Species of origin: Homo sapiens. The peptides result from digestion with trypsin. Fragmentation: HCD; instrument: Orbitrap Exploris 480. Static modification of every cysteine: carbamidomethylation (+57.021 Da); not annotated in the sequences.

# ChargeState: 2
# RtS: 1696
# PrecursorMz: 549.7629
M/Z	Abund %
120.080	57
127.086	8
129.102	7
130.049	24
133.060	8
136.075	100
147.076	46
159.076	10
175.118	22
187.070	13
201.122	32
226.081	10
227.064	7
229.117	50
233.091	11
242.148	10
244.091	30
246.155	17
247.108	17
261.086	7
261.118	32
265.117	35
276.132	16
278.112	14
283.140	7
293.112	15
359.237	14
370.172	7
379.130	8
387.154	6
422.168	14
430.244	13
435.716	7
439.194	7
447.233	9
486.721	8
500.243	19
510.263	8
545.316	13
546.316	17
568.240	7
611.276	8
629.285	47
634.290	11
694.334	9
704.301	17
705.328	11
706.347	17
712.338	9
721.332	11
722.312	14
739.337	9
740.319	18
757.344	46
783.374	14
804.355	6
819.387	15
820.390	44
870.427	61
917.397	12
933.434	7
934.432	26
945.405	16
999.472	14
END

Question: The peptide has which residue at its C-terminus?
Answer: Q, glutamine.

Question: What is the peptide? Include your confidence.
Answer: EYFQK[Carbamyl]VNQ (90%)

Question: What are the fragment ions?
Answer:
y(1): 147.076
y(2): 261.118
b(2): 293.112
b(4): 568.240
b(5): 739.337
b(5)++: 370.172
y(1)-NH3: 130.049
y(2)-NH3: 244.091
b(3)-H2O: 422.168
b(5)-H2O: 721.332
b(5)-NH3: 722.312
b(6)-H2O: 820.390
b(7)-H2O: 934.432
a(2): 265.117
int. YFQ: 439.194
int. FQK[Carbamyl]: 447.233
F immonium: 120.080
Y immonium: 136.075

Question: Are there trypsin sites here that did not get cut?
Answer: None.

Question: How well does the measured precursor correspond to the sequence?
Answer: We calculate m/z 549.7644, so the error is -2.7 ppm.

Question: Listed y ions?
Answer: y1 and y2.